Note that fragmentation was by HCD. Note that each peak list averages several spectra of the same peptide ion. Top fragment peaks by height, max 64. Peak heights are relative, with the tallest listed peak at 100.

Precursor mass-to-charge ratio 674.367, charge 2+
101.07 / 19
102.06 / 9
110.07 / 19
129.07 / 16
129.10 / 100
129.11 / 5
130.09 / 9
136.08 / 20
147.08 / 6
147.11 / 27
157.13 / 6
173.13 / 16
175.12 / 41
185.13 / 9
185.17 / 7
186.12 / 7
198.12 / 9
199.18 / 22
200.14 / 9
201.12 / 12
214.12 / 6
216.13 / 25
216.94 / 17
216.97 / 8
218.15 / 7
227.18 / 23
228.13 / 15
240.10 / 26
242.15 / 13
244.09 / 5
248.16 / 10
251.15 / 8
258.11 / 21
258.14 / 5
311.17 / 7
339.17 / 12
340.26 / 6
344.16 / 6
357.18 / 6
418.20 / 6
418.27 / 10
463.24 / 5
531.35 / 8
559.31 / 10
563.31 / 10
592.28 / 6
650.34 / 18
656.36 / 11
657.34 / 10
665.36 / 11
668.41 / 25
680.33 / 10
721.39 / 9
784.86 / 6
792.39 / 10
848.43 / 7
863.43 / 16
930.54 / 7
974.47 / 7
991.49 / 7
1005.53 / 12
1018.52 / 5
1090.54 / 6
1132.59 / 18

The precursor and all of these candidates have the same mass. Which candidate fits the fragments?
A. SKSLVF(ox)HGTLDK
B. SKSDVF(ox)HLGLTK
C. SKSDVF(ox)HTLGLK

(B)
The counts of b and y ions that match are 3 for A, 10 for B and 8 for C.

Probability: 99%
Ion assignments:
110.07,imm. H
129.10,y1-H2O
130.09,y1-NH3
147.11,y1
198.12,b2-H2O
216.13,b2
248.16,y2
418.20,b4
418.27,y4
531.35,y5
665.36,prec-H2O²⁺
668.41,y6
680.33,b6
930.54,y8
1132.59,y10